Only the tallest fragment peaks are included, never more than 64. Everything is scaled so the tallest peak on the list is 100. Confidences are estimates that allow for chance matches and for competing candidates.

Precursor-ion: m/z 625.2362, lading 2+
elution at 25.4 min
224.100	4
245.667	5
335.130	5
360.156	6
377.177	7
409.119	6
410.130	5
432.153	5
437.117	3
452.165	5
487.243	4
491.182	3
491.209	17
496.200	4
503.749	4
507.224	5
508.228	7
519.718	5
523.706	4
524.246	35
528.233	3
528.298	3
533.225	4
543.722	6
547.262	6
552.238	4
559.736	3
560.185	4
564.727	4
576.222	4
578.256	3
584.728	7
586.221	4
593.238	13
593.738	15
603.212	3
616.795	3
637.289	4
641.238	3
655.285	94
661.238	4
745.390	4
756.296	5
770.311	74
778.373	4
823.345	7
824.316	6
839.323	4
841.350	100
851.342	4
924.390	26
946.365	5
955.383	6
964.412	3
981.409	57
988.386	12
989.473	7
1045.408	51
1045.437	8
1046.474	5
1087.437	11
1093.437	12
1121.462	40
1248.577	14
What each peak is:
* 377.177 = y(3)+
* 409.119 = b(4)+
* 507.224 = y(4)-NH3+
* 524.246 = y(4)+
* 593.238 = precursor-CH4SO++
* 593.738 = precursor-CH4SO++ isotope
* 655.285 = y(5)+
* 770.311 = y(6)+
* 823.345 = y(7)-H2O+
* 824.316 = y(7)-NH3+
* 841.350 = y(7)+
* 924.390 = y(8)-CH4SO+
* 981.409 = y(9)-CH4SO+
* 988.386 = y(8)+
* 1045.408 = y(9)+
Leading candidate: GM[+15.9949]GM[+15.9949]ADMFSDR (confident)
Calculated mass: 1248.4573 Da
Matched intensity: 64%
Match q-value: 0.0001
Stretches of unproven order: G1-M2, S9-R11

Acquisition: For digestion, trypsin was used. Instrument = timsTOF Pro.